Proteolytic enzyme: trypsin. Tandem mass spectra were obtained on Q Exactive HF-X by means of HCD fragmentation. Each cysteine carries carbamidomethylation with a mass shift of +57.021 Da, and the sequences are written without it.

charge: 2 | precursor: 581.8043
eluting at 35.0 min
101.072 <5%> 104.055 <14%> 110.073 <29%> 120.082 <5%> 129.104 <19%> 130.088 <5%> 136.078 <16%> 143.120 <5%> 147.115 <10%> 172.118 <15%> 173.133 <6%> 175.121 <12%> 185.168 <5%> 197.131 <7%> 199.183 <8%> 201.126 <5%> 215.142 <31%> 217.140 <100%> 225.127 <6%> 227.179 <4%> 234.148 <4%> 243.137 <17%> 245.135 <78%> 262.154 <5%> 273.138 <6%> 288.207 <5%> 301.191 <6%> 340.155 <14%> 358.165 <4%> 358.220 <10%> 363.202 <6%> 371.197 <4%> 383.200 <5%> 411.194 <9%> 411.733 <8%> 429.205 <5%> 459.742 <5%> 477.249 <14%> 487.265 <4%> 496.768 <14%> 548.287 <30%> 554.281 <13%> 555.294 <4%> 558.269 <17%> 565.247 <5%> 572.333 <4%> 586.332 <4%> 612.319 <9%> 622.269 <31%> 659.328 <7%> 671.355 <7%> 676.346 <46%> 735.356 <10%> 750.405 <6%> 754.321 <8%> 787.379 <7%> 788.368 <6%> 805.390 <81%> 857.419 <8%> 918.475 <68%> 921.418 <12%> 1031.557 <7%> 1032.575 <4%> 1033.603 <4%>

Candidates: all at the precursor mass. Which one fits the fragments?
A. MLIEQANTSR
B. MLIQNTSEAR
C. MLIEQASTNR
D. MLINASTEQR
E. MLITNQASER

A, MLIEQANTSR. Matched b and y ions: 13 for A, 7 for B, 11 for C, 7 for D and 7 for E.

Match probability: 0.99
Assignments: 217.140 [a2]; 805.390 [y7]; 245.135 [b2]; 918.475 [y8]; 676.346 [y6]; 548.287 [y5]; 104.055 [imm. M]; 477.249 [y4]; 175.121 [y1]; 358.220 [b3]; 199.183 [int LI-CO]; 1031.557 [y9]; 787.379 [y7-H2O]; 788.368 [y7-NH3]; 363.202 [y3]; 262.154 [y2]; 459.742 [y8^2]; 101.072 [imm. Q]; 227.179 [int LI]; 487.265 [b4]; 371.197 [int IEQ]
Further peaks fit a co-eluting peptide: EIDALGGEM[Oxidation]GR [z=2] - 243.137 [b2]; 358.165 [b3]; 429.205 [b4]; 565.247 [y5]; 622.269 [y6]; 735.356 [y7]; 921.418 [y9]